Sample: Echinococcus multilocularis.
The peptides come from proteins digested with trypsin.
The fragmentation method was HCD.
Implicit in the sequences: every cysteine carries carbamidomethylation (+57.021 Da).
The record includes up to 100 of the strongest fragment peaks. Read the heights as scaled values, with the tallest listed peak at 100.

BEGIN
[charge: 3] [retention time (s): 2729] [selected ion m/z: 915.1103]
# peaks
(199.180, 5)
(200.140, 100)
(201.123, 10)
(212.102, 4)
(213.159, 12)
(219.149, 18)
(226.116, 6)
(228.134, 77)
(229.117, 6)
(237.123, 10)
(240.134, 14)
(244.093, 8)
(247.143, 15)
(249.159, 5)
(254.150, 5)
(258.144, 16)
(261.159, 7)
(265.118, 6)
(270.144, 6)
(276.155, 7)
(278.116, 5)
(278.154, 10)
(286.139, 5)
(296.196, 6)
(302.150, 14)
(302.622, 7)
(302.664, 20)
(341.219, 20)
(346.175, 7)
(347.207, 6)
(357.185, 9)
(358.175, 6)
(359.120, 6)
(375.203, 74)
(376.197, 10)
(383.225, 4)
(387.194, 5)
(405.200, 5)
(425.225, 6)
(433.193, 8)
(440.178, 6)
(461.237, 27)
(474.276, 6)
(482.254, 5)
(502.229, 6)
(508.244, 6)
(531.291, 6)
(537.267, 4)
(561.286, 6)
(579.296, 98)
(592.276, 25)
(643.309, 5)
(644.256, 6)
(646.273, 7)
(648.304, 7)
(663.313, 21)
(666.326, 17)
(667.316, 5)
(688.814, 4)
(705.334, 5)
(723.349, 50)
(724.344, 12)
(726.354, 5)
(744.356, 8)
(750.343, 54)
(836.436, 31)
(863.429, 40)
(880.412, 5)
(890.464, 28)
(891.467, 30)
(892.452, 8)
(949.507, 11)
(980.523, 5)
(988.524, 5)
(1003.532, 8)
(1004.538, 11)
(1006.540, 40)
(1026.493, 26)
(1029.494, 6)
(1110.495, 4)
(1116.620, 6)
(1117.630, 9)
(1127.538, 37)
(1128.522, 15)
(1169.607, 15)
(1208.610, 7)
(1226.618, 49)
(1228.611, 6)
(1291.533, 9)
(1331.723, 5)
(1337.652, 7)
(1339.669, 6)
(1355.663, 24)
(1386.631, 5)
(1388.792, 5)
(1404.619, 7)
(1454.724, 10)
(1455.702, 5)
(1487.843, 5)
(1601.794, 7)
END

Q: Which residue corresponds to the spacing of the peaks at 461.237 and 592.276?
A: The gap comes to 131.039. The residue that fits is methionine (M), residue mass 131.040.

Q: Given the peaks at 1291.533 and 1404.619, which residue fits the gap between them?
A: Difference 113.086, in line with leucine or isoleucine (L/I) (residue mass 113.084).

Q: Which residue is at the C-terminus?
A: Lysine, written K.

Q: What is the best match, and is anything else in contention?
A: EKFENLGDNEDLLVTYISAMGQEK, 0.99

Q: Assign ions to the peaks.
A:
- b2-H2O, 240.134
- b2, 258.144
- y2, 276.155
- internal LGD, 286.139
- internal DNE, 359.120
- y3-NH3, 387.194
- y4, 461.237
- y5, 592.276
- b11++, 646.273
- b5, 648.304
- y6, 663.313
- b6-NH3, 744.356
- y7, 750.343
- y8, 863.429
- y9, 1026.493
- y10, 1127.538
- y11-H2O, 1208.610
- y11, 1226.618
- b11, 1291.533
- b12-H2O, 1386.631
- b12, 1404.619
Likely interfering peptide: NIFVEGYGLLGSPGFMK, 2+, precursor 914.97. Ions: b2 228.134, y2 278.154, b3 375.203, y3 425.225, y5 579.296, y6 666.326, y7 723.349, y8 836.436, y10 1006.540, y11 1169.607, y13 1355.663, y14 1454.724, y15 1601.794